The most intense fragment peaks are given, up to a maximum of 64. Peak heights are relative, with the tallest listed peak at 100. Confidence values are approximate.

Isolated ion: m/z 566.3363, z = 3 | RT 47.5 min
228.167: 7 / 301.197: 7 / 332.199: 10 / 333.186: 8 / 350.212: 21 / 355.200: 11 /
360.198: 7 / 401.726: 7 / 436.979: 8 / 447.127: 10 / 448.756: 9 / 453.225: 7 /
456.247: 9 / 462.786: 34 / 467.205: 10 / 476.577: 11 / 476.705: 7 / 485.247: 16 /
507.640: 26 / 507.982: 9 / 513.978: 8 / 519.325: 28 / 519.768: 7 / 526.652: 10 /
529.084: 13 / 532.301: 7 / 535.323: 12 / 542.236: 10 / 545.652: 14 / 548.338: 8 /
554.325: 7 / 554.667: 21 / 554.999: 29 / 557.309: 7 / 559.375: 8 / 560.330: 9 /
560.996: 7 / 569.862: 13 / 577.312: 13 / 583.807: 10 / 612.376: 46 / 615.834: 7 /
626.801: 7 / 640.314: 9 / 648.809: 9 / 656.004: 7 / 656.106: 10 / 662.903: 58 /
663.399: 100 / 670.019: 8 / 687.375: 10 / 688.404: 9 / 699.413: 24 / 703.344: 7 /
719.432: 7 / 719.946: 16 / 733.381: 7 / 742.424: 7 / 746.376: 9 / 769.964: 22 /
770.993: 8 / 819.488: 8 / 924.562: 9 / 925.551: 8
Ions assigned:
- y3, 333.186
- y7, 699.413
- y7++, 350.212
- y9, 924.562
- y9++, 462.786
- y10++, 519.325
- y12++, 612.376
- y13++, 662.903
- y14++, 719.432
- y15++, 769.964
- b4-H2O, 355.200
- b5-H2O, 456.247
- parent-H2O+++, 560.330
Rank 1: GTTITSVLPKPGLVASR, 99%
Theoretical neutral mass: 1695.9883 Da
Error: -0.7 ppm
Protein: Carbamoyl-phosphate synthase [ammonia], mitochondrial (CPS1, A0AAA9S1Z9)
Protein's organism: Bos taurus
Measured neutral mass: 1695.987 Da
Order taken from the database: G1-T2, S6-V7, P9-K10, P11-V14, A15-R17

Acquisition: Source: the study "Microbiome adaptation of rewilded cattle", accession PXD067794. The sample was obtained from Bos taurus. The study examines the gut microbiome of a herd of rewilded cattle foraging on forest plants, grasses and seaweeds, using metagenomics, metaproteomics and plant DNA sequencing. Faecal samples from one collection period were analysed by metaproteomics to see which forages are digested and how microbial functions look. Experimental condition: material: feces; setting: rewilded free-ranging herd, forest and coastal foraging; extract: microbial cell protein, in-gel tryptic digest. The proteins had been digested by trypsin. Spectra were acquired on timsTOF Pro.